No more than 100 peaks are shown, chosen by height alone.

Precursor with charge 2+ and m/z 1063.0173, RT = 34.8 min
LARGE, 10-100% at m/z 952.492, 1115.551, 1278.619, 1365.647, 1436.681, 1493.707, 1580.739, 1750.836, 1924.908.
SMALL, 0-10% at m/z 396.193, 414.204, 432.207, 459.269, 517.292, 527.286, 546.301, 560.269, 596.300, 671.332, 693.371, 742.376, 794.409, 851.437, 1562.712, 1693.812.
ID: TVSSGISGASYYTGTFSAVNR
Confidence: 99%
Precursor mass error: +3.6 ppm
Neutral mass: 2124.020 Da
Fragment annotation:
mz,ion
459.269,y4
546.301,y5 +S
693.371,y6 +F
794.409,y7 +T
851.437,y8 +G
952.492,y9 +T
1115.551,y10 +Y
1278.619,y11 +Y
1365.647,y12 +S
1436.681,y13 +A
1493.707,y14 +G
1580.739,y15 +S
1693.812,y16 +I
1750.836,y17 +G
1924.908,y19 +SS
432.207,b5
1562.712,y15-H2O
414.204,b5-H2O
527.286,b6-H2O
671.332,b8-H2O
742.376,b9-H2O

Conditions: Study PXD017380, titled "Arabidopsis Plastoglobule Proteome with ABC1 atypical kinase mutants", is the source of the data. The analysed material came from Arabidopsis thaliana. Recorded for this sample: strain: Col-0; time: 2.5 weeks growth; medium: soil, 16 hour photoperiod. Cleavage enzyme: trypsin. MS used: Q Exactive.